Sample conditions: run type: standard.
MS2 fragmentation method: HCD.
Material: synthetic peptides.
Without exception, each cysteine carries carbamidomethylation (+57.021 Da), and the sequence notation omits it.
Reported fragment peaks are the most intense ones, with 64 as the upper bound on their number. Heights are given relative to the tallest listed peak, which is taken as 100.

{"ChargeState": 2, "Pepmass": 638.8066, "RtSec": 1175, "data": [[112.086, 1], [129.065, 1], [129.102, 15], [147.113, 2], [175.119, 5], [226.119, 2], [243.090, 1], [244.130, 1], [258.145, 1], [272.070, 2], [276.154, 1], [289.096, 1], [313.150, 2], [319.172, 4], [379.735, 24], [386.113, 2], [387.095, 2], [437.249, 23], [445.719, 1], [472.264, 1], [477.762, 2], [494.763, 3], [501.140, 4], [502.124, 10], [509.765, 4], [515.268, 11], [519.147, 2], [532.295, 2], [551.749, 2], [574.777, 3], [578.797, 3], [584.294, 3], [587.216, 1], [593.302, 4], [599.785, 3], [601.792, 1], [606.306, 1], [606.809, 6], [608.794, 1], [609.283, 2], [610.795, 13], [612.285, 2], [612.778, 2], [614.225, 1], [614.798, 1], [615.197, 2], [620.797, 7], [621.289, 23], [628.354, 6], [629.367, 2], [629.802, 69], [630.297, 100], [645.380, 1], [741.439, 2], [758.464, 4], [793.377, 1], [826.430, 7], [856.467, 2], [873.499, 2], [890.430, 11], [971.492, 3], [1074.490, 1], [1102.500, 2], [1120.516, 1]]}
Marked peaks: 630.297 [precursor-NH3++]; 629.802 [precursor-H2O++]; 379.735 [y7++]; 437.249 [y8++]; 515.268 [y5-NH3]; 502.124 [b4-NH3]; 628.354 [y6-NH3]; 175.119 [y1]; 319.172 [y3]; 758.464 [y7]; 501.140 [b4-H2O]; 971.492 [y9-NH3]; 574.777 [y10++]; 494.763 [y9++]; 272.070 [b2-NH3]; 519.147 [b4]; 386.113 [b3-H2O]; 741.439 [y7-NH3]; 387.095 [b3-NH3]; 1102.500 [b10]; 551.749 [b10++]; 856.467 [y8-NH3]; 532.295 [y5]; 289.096 [b2]; 112.086 [immonium R-NH3]; 645.380 [y6]; 614.225 [b5-H2O]
Suggested sequence: QCDDLIGRGSR - 99%
Precursor error: -0.3 ppm
Share of listed intensity explained: 69%
Backbone bonds with an ion: 8 of 10
Neutral mass: 1275.599 Da